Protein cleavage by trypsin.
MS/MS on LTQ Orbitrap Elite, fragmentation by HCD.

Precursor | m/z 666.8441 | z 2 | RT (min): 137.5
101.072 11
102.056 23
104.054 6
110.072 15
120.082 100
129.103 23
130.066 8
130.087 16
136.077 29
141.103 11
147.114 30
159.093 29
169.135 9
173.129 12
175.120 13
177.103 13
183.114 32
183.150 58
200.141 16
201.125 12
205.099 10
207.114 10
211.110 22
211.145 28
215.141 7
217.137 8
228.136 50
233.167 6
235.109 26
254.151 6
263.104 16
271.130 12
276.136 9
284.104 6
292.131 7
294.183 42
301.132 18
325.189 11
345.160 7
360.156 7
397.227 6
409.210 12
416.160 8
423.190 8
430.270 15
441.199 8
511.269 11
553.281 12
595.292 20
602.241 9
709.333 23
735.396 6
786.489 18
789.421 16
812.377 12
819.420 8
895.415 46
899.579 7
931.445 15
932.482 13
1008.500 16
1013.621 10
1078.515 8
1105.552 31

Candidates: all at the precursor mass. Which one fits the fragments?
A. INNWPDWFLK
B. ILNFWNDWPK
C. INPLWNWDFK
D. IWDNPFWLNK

Answer: C

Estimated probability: 0.99
Explained peaks: 120.082 = Imm-F; 129.103 = y1-18; 130.087 = y1-17; 147.114 = y1; 159.093 = Imm-W; 183.150 = internal PL-28; 200.141 = a2; 211.110 = b2-17; 211.145 = internal PL; 228.136 = b2; 235.109 = internal DF-28; 263.104 = internal DF; 294.183 = y2; 301.132 = internal WN; 325.189 = b3; 397.227 = internal PLW; 409.210 = y3; 416.160 = internal NWD; 511.269 = internal NPLW; 553.281 = y8(2+); 595.292 = y4; 602.241 = internal WNWD; 709.333 = y5; 812.377 = internal PLWNWD; 895.415 = y6; 1008.500 = y7; 1105.552 = y8